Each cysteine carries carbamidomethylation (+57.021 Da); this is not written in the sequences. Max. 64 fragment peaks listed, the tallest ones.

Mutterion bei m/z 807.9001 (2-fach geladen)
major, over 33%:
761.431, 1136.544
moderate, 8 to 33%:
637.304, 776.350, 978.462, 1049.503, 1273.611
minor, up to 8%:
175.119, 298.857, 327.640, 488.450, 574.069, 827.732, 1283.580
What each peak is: 1136.544: y10, 1049.503: y9, 1273.611: y11, 637.304: y11++, 978.462: y8, 175.119: y1
Potential peptides: {"VELHSACQTISVDR": 0.90}
Mods: only the fixed ones
Formula: C66H111N21O24S
Calculated monoisotopic mass: 1613.7832 Da
Mass error: +1.5 ppm
Intensity explained: 66%
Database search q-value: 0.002
Observed mass: 1613.786 Da
Stretches of unproven order: V1-L3, C7-D13

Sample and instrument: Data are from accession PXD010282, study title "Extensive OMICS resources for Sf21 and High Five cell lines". Species listed for the study: Spodoptera frugiperda and Trichoplusia ni. Recorded for this sample: strain: High Five; material: cells; extract: tryptic peptides, high pH reversed-phase prefractionated; method: MaxQuant Andromeda peak list, HCD FTMS. The proteins underwent trypsin digestion. The software merged each recognised isotope cluster into one peak at charge 1.